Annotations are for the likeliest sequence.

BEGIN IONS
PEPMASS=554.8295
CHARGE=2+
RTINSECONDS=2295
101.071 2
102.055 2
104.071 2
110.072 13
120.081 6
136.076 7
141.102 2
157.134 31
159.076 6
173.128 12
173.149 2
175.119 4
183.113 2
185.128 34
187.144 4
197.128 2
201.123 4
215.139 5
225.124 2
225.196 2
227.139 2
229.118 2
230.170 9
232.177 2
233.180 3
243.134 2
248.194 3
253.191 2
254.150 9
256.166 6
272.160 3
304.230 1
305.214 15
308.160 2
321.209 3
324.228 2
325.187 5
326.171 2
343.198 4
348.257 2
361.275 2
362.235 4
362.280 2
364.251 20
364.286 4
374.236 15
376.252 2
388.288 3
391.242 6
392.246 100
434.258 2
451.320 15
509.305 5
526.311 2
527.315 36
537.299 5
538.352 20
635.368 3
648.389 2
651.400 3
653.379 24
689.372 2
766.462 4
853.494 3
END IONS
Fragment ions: y1 451.32; y2 538.35; y3 653.38; y4 766.46; y5 853.49; b2 185.13; b3 256.17; b4 343.20; y3-H2O 635.37; b4-H2O 325.19; a2 157.13; int LAS-H2O 254.15; int LAS 272.16; tag ion 305.21
Rank 1: ALASIDSK[+304.2071] [0.99]
Chemical formula: C42[13C]7H86N10[15N]2O16
Theoretical neutral mass: 1107.6460 Da
Intensity explained: 35%
Backbone bonds with an ion: 6 of 7
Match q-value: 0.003
Protein match: Vinculin (VCL, P18206)
Taxon: Homo sapiens
Stretches of unproven order: A1-L2

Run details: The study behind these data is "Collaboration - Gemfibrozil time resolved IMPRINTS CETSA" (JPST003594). This sample is of Homo sapiens origin. The peptides come from proteins digested with trypsin. Spectra were acquired by HCD fragmentation; the instrument was Q Exactive.